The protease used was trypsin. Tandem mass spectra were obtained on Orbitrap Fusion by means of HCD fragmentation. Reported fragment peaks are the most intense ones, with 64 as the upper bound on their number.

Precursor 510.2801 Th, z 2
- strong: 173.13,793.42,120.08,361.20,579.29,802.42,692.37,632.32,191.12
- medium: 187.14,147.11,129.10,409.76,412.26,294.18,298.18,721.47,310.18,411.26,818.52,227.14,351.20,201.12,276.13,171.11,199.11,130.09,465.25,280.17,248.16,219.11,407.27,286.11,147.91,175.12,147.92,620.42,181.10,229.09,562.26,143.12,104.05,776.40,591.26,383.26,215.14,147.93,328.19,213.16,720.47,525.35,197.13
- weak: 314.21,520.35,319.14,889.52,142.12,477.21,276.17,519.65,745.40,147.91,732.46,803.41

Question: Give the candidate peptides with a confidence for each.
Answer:
  [+42.0106]-AITLNNGFK (prob. 0.99)

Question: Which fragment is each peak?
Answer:
120.08 → immonium F
129.10 → y1-H2O
130.09 → y1-NH3
147.11 → y1
227.14 → b2
276.17 → y2-H2O
286.11 → internal NNG
294.18 → y2
310.18 → b3-H2O
319.14 → internal NGF
328.19 → b3
351.20 → y3
465.25 → y4
562.26 → y5-NH3
579.29 → y5
692.37 → y6
776.40 → y7-NH3
793.42 → y7

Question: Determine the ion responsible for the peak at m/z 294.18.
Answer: m/z 294.18 is y2: the last 2 residues (FK), charge 1+.